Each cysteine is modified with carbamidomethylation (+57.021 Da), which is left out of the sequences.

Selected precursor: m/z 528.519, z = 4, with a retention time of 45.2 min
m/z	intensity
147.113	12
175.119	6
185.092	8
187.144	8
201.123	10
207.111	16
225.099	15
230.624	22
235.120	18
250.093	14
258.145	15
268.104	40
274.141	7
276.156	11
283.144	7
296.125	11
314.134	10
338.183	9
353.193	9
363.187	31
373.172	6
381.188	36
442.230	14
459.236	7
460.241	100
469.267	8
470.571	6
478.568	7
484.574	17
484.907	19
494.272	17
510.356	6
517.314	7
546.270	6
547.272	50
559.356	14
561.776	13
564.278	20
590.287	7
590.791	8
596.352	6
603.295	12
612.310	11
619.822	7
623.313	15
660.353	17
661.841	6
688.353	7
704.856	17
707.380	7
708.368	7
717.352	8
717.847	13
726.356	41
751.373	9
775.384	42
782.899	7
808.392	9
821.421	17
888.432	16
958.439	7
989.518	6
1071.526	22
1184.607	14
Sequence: [Carbamyl]-SHILEQHPHTLDLSPSEK
How sure: confident
Competing matches: -
Matched intensity: 71%
Backbone bonds with an ion: 14 of 17
Observed mass: 2110.047 Da
Order not shown by the fragments: S1-H2, P8-H9, T10-L11
Peaks accounted for:
147.113	12	y1
175.119	6	unassigned
185.092	8	int(SP)
187.144	8	unassigned
201.123	10	int(LS)
207.111	16	unassigned
225.099	15	unassigned
230.624	22	y4++
235.120	18	int(HP)
250.093	14	b2-H2O
258.145	15	y2-H2O
268.104	40	b2
274.141	7	y5++
276.156	11	y2
283.144	7	unassigned
296.125	11	int(PSE-H2O)
314.134	10	int(PSE)
338.183	9	unassigned
353.193	9	a3
363.187	31	y3
373.172	6	unassigned
381.188	36	b3
442.230	14	y4-H2O
459.236	7	unassigned
460.241	100	y4
469.267	8	unassigned
470.571	6	unassigned
478.568	7	unassigned
484.574	17	b12+++
484.907	19	b12+++ isotope
494.272	17	b4
510.356	6	unassigned
517.314	7	unassigned
546.270	6	unassigned
547.272	50	y5
559.356	14	unassigned
561.776	13	b9++
564.278	20	int(PHTLD)
590.287	7	unassigned
590.791	8	unassigned
596.352	6	unassigned
603.295	12	b10-H2O++
612.310	11	unassigned
619.822	7	unassigned
623.313	15	b5
660.353	17	y6
661.841	6	unassigned
688.353	7	unassigned
704.856	17	unassigned
707.380	7	unassigned
708.368	7	unassigned
717.352	8	b12-H2O++
717.847	13	b12-NH3++
726.356	41	b12++
751.373	9	b6
775.384	42	y7
782.899	7	b13++
808.392	9	unassigned
821.421	17	unassigned
888.432	16	b7
958.439	7	unassigned
989.518	6	y9
1071.526	22	unassigned
1184.607	14	unassigned

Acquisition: The sample is from Homo sapiens. Conditions of this sample: strain: U2OS; treatment: hydroxyurea; time: 2 h; extract: His10-SUMO-2 conjugate purification (denaturing). Protease: trypsin. Fragmentation used: HCD.